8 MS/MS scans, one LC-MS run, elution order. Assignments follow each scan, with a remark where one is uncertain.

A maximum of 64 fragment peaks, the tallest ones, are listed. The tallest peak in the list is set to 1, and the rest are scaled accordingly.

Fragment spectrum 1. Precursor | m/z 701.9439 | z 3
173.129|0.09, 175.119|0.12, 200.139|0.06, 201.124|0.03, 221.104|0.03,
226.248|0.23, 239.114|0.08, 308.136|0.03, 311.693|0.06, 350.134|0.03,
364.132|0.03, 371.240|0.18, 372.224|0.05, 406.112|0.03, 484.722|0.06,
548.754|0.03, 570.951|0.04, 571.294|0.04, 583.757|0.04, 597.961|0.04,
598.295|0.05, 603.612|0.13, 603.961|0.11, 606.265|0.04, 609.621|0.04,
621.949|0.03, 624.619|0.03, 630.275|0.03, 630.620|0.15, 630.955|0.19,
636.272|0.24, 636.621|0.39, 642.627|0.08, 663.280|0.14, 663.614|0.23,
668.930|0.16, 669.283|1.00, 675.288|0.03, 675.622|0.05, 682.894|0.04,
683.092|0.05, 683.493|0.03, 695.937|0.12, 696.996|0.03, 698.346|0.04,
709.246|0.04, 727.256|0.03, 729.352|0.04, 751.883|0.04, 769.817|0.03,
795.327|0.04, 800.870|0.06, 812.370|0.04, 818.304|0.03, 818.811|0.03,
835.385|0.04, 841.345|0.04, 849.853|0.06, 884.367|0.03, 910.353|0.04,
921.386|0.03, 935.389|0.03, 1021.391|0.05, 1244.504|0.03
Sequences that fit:
* HTS[+79.9663]PSHIKQDGS[+79.9663]MS[+79.9663]PVR [0.99]
Precursor mass error: +2.4 ppm; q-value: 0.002
Labelled peaks:
y1: 175.119
b2-18: 221.104
b2: 239.114
b3-98: 308.136
b6(2+): 364.132
y3: 371.240
b3: 406.112
b8(2+): 484.722
b9(2+): 548.754
y10-98(2+): 583.757
b10(2+): 606.265
y5: 669.283
precursor-18(3+): 695.937
b6-18: 709.246
b6: 727.256
y7-98: 795.327
y14-98(2+): 800.870
b14-98(2+): 818.304
b14-98(2+)+i: 818.811
y14-17(2+): 841.345
y14(2+): 849.853
y15-98(2+): 884.367
y8-98: 910.353

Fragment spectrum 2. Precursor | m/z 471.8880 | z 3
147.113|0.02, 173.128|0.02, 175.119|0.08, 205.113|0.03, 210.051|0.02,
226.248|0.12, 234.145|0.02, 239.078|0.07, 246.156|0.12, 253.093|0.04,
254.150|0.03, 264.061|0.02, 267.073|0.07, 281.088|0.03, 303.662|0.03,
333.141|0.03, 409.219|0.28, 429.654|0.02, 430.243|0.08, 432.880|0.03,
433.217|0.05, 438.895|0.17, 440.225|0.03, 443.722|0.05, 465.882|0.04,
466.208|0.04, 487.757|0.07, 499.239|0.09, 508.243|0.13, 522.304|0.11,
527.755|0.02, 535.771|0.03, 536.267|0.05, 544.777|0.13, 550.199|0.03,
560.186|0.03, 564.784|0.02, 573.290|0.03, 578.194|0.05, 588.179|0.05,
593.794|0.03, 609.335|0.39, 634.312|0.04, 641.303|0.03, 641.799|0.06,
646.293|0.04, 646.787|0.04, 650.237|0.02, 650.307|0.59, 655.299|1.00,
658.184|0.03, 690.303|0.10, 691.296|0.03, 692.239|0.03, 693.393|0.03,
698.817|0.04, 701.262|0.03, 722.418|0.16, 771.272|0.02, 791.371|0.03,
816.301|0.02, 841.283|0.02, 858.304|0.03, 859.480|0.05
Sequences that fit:
* ND[-18.0106]GGNDHISLYAR [0.85]
Precursor mass error: -0.8 ppm; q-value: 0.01
Labelled peaks:
y1: 175.119
y3(2+): 205.113
y2: 246.156
internal DH: 253.093
y3: 409.219
y7(2+): 430.243
precursor-18(3+): 465.882
precursor-17(3+): 466.208
y8(2+): 487.757
y4: 522.304
y9-18(2+): 535.771
y9-17(2+): 536.267
y9(2+): 544.777
y10(2+): 573.290
y5: 609.335
y12-18(2+): 641.303
y12-17(2+): 641.799
y12(2+): 650.307
b7: 692.239
y6: 722.418
y7: 859.480

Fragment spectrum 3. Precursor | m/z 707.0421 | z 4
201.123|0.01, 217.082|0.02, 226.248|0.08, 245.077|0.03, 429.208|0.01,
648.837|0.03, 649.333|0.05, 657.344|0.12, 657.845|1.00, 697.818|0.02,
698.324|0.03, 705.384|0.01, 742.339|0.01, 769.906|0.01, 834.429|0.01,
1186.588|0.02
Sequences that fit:
* DEEEDS[+79.9663]EDEEEEETPKKPEPINK [0.60]
Labelled peaks:
a2: 217.082
b2: 245.077
y12(2+): 705.384
y13(2+): 769.906
y14(2+): 834.429

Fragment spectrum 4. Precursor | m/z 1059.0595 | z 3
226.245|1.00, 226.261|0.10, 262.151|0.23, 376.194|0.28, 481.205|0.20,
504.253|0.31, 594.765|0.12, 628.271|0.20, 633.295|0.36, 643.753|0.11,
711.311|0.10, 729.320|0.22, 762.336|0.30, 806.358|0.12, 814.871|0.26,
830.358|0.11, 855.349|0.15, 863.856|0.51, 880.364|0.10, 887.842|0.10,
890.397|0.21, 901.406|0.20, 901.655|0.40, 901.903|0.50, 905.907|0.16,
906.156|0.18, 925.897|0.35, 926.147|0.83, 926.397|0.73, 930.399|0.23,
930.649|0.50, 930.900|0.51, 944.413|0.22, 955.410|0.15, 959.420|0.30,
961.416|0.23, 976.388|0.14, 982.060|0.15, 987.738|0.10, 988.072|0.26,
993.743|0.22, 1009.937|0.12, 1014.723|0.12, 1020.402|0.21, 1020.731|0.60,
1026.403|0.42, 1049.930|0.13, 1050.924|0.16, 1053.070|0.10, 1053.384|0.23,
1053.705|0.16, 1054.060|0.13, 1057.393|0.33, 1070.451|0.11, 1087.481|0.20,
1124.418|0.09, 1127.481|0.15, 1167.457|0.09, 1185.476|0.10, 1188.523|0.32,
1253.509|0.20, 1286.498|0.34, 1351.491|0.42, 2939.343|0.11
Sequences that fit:
* LDHDFTTNNS[+79.9663]GS[+79.9663]PNTQTQS[+79.9663]QEEQNSR [0.90]
Precursor mass error: -1.1 ppm; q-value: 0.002
Labelled peaks:
y2: 262.151
y3: 376.194
b4: 481.205
y4: 504.253
y10-98(2+): 594.765
b5: 628.271
y5: 633.295
y10(2+): 643.753
b6-18: 711.311
b6: 729.320
y6: 762.336
y14-98(2+): 814.871
y14-17(2+): 855.349
y14(2+): 863.856
y7: 890.397
b8-18: 926.397
b8: 944.413
y8-98: 959.420
precursor-98(3+): 1026.403
precursor-17(3+): 1053.384
y8: 1057.393
y9-98: 1087.481
y19-98(2+): 1124.418
b10-98: 1127.481
y10-98: 1188.523
y10: 1286.498
b12-98: 1351.491

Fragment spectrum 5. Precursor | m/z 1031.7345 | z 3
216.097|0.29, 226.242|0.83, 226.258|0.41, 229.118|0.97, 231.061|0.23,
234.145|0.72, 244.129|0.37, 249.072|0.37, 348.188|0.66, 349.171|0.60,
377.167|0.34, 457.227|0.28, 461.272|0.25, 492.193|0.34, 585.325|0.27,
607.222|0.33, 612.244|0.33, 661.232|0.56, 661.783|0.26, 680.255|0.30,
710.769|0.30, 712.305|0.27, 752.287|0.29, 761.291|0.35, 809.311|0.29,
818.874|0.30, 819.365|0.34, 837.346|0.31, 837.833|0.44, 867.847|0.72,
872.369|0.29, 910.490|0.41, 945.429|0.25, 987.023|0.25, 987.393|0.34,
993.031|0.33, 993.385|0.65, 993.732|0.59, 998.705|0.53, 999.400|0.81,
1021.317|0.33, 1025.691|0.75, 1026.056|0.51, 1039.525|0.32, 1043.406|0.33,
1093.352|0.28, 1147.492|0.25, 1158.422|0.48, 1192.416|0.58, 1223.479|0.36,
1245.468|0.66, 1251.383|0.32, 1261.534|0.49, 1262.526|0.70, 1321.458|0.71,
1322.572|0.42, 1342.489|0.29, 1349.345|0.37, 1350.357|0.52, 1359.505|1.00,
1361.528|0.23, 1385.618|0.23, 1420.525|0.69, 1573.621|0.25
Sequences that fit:
* AES[+79.9663]ET[+79.9663]GTKEVEVTNVNSDGDQS[+79.9663]DINSK [0.35]
* AES[+79.9663]ETGT[+79.9663]KEVEVTNVNSDGDQS[+79.9663]DINSK [0.30]
* AESET[+79.9663]GT[+79.9663]KEVEVTNVNSDGDQS[+79.9663]DINSK [0.20]
Same sequence; the site is what is uncertain.
Labelled peaks (best match):
internal TN: 216.097
internal EV: 229.118
y2: 234.145
y3: 348.188
internal EVEV: 457.227
y4: 461.272
b11-98(2+): 612.244
b11(2+): 661.232
b12-98(2+): 661.783
y12(2+): 680.255
b12(2+): 710.769
b13-98(2+): 712.305
b13-18(2+): 752.287
b13(2+): 761.291
b14-18(2+): 809.311
b15(2+): 867.847
y9-98: 945.429
precursor-17(3+): 1026.056
y9: 1043.406
b9: 1093.352
y11-98: 1147.492
y10: 1158.422
b10: 1192.416
b11-98: 1223.479
y11: 1245.468
y12-98: 1261.534
y12-98+i: 1262.526
b11: 1321.458
y12-17: 1342.489
y12: 1359.505
b12: 1420.525

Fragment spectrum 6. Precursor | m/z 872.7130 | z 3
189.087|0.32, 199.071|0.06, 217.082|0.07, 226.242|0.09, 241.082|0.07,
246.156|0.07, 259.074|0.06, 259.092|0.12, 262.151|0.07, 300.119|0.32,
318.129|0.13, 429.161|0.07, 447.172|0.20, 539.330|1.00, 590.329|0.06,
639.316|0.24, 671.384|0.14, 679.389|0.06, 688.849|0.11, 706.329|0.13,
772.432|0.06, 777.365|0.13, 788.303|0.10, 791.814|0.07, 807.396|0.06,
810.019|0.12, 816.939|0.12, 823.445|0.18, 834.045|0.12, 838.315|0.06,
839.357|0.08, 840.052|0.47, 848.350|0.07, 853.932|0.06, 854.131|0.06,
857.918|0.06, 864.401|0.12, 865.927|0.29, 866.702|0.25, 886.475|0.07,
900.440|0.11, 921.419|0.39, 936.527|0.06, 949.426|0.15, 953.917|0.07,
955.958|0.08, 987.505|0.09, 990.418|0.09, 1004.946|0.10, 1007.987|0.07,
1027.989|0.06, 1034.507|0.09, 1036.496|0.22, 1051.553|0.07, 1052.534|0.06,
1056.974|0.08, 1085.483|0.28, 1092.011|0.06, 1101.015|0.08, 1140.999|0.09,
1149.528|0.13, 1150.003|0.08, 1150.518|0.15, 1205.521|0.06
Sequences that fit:
* EM[+15.9949]VDGIDNSGTGS[+79.9663]PSNANTPQALSR as its M+2 isotope [0.40]
* EM[+15.9949]VDGIDNSGTGSPS[+79.9663]NANTPQALSR as its M+2 isotope [0.10]
* EM[+15.9949]VDGIDNS[+79.9663]GTGSPSNANTPQALSR as its M+2 isotope [0.05]
Same sequence; the site is what is uncertain.
Labelled peaks (best match):
b2-18: 259.074
y2: 262.151
y6: 671.384
y7: 772.432
y8: 886.475

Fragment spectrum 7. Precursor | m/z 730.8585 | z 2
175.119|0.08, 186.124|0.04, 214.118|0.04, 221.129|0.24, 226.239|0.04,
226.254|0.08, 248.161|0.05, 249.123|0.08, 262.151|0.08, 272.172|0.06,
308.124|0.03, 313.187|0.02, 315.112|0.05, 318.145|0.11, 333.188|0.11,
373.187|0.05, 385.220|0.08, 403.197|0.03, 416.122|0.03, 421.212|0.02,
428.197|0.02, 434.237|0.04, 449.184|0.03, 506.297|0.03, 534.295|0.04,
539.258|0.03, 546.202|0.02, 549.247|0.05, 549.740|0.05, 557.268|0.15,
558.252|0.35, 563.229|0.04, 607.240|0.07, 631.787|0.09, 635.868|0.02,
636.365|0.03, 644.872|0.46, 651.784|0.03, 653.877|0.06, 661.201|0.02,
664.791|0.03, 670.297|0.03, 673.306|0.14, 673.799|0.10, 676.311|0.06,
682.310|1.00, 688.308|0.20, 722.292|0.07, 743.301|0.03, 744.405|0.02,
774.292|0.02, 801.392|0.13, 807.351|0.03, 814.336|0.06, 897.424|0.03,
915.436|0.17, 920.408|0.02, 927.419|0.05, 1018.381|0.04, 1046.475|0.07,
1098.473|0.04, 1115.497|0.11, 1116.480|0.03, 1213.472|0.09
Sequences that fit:
* YGSLIIATGC[+47.9847]TASR [0.40]
Labelled peaks:
y1: 175.119
y2: 262.151
b3: 308.124
y3: 333.188
b4-18: 403.197
b4: 421.212
y4: 434.237
a5: 506.297
b5: 534.295
y7: 743.301
y8: 814.336
y9: 927.419

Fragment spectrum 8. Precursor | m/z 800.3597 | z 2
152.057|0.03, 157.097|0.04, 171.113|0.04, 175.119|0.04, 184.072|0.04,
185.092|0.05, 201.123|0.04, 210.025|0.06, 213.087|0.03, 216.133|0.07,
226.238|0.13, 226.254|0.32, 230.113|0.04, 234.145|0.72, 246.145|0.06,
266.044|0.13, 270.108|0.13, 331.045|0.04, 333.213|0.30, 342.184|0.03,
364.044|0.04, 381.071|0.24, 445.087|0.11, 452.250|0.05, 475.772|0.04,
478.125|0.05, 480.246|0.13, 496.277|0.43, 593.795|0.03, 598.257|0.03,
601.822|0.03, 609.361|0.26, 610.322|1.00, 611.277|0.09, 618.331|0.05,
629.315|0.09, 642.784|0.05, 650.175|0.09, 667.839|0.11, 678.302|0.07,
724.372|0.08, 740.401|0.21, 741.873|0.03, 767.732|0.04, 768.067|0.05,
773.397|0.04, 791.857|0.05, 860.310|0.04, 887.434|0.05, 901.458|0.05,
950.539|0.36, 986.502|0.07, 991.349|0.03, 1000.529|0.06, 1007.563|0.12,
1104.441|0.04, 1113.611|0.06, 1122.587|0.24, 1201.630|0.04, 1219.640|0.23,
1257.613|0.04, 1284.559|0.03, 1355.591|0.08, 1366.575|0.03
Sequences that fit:
* NC[+47.9847]DPDGPLMLYVSK [0.90]
Precursor mass error: +5.7 ppm; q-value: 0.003
Labelled peaks:
internal DP-28: 185.092
internal DP: 213.087
y2-18: 216.133
y2: 234.145
b2: 266.044
internal PDG: 270.108
y3: 333.213
internal PLM: 342.184
b3-17: 364.044
b3: 381.071
y8(2+): 475.772
b4: 478.125
internal PDGPL: 480.246
y4: 496.277
y5: 609.361
y11(2+): 610.322
internal PLMLY: 618.331
b6: 650.175
y12(2+): 667.839
y6: 740.401
b8: 860.310
y8: 950.539
b9: 991.349
y9: 1007.563
b10: 1104.441
y10: 1122.587
y11-18: 1201.630
y11: 1219.640
b12: 1366.575

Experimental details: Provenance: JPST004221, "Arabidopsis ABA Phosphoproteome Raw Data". Biological source: Arabidopsis thaliana. Conditions of this sample: strain: Col-0; genotype: wild type; material: root; treatment: abscisic acid (ABA); dose: 50 µM; time: 0 min; extract: phosphopeptide enrichment (HAMMOC). For digestion, trypsin was used. Acquisition details: instrument Q Exactive, fragmentation HCD.